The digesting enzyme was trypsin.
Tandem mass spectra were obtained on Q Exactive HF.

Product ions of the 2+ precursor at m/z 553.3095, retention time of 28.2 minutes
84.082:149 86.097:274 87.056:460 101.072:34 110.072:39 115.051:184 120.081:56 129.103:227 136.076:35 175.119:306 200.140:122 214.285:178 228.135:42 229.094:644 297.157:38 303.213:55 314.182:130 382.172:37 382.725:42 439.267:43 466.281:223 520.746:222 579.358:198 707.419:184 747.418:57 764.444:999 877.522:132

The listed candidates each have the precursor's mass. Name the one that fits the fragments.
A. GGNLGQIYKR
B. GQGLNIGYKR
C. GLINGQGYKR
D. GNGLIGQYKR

A = GGNLGQIYKR.

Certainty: 99%
Peaks accounted for:
mz,ion
764.444,y6
229.094,b3
87.056,a2
175.119,y1
86.097,imm. L/I
466.281,y3
579.358,y4
707.419,y5
115.051,b2
84.082,imm. K-NH3
877.522,y7
200.140,internal NL-CO
747.418,y6-NH3
303.213,y2
439.267,y7^2
228.135,internal NL
382.725,y6^2
382.172,b5-NH3
136.076,imm. Y
101.072,imm. Q